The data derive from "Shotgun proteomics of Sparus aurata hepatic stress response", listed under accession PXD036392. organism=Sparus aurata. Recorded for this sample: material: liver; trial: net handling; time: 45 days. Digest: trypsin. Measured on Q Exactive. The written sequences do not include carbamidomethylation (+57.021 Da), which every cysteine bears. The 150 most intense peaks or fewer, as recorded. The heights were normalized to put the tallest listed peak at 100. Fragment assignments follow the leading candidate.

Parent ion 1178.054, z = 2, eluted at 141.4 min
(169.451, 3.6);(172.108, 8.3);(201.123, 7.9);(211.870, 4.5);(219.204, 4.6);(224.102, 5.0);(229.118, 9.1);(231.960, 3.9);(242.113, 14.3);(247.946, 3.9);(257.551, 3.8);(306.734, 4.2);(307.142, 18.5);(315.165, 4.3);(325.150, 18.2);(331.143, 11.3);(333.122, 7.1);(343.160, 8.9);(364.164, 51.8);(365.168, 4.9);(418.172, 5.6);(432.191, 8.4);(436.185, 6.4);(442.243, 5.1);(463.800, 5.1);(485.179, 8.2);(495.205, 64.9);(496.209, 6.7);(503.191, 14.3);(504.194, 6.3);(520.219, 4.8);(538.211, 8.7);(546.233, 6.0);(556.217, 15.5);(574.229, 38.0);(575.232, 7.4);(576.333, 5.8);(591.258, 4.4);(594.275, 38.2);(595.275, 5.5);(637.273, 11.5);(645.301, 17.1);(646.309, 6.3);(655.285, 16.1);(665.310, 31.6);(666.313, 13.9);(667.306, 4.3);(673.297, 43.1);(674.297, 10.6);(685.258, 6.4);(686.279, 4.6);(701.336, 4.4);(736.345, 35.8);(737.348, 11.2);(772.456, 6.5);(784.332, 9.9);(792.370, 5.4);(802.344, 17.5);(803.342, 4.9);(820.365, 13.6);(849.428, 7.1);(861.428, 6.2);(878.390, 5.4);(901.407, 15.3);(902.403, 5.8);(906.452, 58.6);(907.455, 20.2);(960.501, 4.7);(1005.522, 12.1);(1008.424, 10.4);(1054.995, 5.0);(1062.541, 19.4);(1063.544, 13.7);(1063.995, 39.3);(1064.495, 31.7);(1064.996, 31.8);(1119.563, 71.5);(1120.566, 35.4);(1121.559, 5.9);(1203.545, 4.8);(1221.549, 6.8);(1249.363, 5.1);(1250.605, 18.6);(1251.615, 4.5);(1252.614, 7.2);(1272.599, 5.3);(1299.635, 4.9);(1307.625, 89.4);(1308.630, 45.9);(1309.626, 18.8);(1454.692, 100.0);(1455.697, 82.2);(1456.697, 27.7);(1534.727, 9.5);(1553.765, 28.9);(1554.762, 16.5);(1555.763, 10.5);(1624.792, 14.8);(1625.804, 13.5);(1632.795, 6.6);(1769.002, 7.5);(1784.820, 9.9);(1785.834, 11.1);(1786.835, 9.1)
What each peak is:
| m/z | ion |
|---|---|
| 307.142 | y2+ +CK |
| 364.164 | y3+ +G |
| 495.205 | y4+ +M |
| 594.275 | y5+ +V |
| 665.310 | y6+ +A |
| 736.345 | y7+ +A |
| 849.428 | y8+ +L |
| 906.452 | y9+ +G |
| 1005.522 | y10+ +V |
| 1062.541 | y11+ +G |
| 1119.563 | y12+ +G |
| 1250.605 | y13+ +M |
| 1307.625 | y14+ +G |
| 1454.692 | y15+ +F |
| 1553.765 | y16+ +V |
| 1624.792 | y17+ +A |
| 1784.820 | y18+ +C |
| 1063.995 | y22++ |
| 229.118 | b2+ +VE |
| 802.344 | b8+ |
| 901.407 | b9+ +V |
| 1054.995 | y22-H2O++ |
| 784.332 | b8-H2O+ |
| 201.123 | a2+ |
| 224.102 | int(PGS-H2O) |
| 242.113 | int(PGS) |
| 331.143 | int(CAV) |
| 333.122 | int(TCA) |
| 343.160 | int(PGST) |
| 432.191 | int(TCAV) |
| 503.191 | int(PGSTC) |
| 574.229 | int(PGSTCA) |
| 365.168 | y3+ iso1 |
| 496.209 | y4+ iso1 |
| 504.194 | int(PGSTC) iso1 |
| 575.232 | int(PGSTCA) iso1 |
| 595.275 | y5+ iso1 |
| 666.313 | y6+ iso1 |
| 737.348 | y7+ iso1 |
| 803.342 | b8+ iso1 |
| 902.403 | b9+ iso1 |
| 907.455 | y9+ iso1 |
| 1063.544 | y11+ iso1 |
| 1064.495 | y22++ iso1 |
| 1064.996 | y22++ iso2 |
| 1120.566 | y12+ iso1 |
| 1121.559 | y12+ iso2 |
| 1251.615 | y13+ iso1 |
| 1308.630 | y14+ iso1 |
| 1309.626 | y14+ iso2 |
| 1455.697 | y15+ iso1 |
| 1456.697 | y15+ iso2 |
| 1554.762 | y16+ iso1 |
| 1555.763 | y16+ iso2 |
| 1625.804 | y17+ iso1 |
| 1785.834 | y18+ iso1 |
| 1786.835 | y18+ iso2 |
Candidate sequences:
1. VEPGSTCAVFGMGGVGLAAVMGCK (99%)
Mods: only the fixed ones; Monoisotopic mass: 2354.0891 Da; Share of listed intensity explained: 78%; Precursor neutral mass: 2354.093 Da